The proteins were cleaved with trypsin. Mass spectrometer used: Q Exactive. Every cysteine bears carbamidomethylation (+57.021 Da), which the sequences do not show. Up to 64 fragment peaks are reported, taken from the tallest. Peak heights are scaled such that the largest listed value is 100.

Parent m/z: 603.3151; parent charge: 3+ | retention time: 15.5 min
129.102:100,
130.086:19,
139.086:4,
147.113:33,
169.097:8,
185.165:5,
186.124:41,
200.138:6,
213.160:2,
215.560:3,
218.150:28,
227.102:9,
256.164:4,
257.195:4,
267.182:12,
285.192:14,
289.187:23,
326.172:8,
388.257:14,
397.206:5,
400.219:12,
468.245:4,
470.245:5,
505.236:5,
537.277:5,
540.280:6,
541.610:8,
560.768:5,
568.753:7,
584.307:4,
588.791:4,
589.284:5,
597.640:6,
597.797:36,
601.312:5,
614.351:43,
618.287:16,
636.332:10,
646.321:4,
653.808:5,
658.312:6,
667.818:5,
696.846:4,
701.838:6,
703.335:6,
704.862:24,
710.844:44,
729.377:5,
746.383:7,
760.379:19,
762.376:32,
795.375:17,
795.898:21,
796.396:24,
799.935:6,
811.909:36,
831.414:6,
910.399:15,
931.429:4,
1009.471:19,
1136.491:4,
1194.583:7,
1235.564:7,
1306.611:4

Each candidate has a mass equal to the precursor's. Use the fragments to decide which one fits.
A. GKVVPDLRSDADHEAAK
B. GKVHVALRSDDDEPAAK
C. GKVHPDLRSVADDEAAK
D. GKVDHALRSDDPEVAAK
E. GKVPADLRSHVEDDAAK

Option: D; peptide: GKVDHALRSDDPEVAAK.

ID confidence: almost certain, 99%
Fragment annotation: 129.10 (y1-H2O), 130.09 (y1-NH3), 147.11 (y1), 169.10 (b2-NH3), 186.12 (b2), 200.14 (y2-H2O), 218.15 (y2), 227.10 (int. PE), 257.20 (a3), 267.18 (b3-H2O), 285.19 (b3), 289.19 (y3), 326.17 (int. PEV), 388.26 (y4), 397.21 (int. PEVA), 400.22 (b4), 468.25 (int. PEVAA), 537.28 (b5), 540.28 (b10++), 541.61 (y15+++), 584.31 (y16+++), 588.79 (b11-H2O++), 589.28 (b11-NH3++), 597.64 (precursor-NH3+++), 597.80 (b11++), 614.35 (y6), 636.33 (y12++), 646.32 (b12++), 701.84 (b13-H2O++), 704.86 (y13++), 710.84 (b13++), 729.38 (y7), 760.38 (b14++), 762.38 (y14++), 795.90 (b15++), 796.40 (b15++ M+1), 811.91 (y15++), 831.41 (b16++), 931.43 (y9), 1194.58 (b11)